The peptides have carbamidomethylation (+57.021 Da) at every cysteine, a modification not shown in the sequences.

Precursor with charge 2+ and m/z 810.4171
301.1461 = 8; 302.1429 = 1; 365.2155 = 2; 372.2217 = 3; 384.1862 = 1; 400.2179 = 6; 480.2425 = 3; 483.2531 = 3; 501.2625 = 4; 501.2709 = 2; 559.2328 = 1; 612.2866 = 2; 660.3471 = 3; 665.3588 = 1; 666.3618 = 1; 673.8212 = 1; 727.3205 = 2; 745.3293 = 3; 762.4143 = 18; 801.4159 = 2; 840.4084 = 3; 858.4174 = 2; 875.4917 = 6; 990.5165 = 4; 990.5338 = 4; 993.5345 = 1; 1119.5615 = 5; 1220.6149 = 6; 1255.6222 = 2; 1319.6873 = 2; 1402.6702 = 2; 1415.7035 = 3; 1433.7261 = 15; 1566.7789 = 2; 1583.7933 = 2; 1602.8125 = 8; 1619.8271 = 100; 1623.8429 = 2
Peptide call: SVNVTEDLPGKDFAK (high)
Mods: none
Molecular formula: C71H114N18O25
Calculated mass: 1618.8203 Da
Matched intensity: 88%
Cleavages seen: 11 of 14
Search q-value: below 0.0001
Protein: Chromosome partitioning protein ParA (SAMN05444388_10241, A0A1M6XSP6)
Location: 257-271
Protein's organism: Flavobacterium johnsoniae
Neutral mass: 1618.820 Da
Order not shown by the fragments: S1-V2, G10-K11, A14-K15
Peak assignments: y3 365.2155 | y4 480.2425 | y6 665.3588 | y7 762.4143 | y8 875.4917 | y9 990.5338 | y10 1119.5615 | y11 1220.6149 | y12 1319.6873 | y12++ 660.3471 | y13 1433.7261 | b3 301.1461 | b4 400.2179 | b5 501.2709 | b7 745.3293 | b8 858.4174 | b12 1255.6222 | b13 1402.6702 | y13-H2O 1415.7035 | b5-H2O 483.2531 | b6-H2O 612.2866 | b7-H2O 727.3205 | b8-H2O 840.4084 | a4 372.2217 | parent-H2O++ 801.4159 | parent 1619.8271

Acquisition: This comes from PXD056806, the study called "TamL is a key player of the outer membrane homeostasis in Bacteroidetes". The sample was prepared from Flavobacterium johnsoniae. Sample conditions: medium: CYE medium. Proteolysis was carried out with trypsin. Data were collected on timsTOF Pro.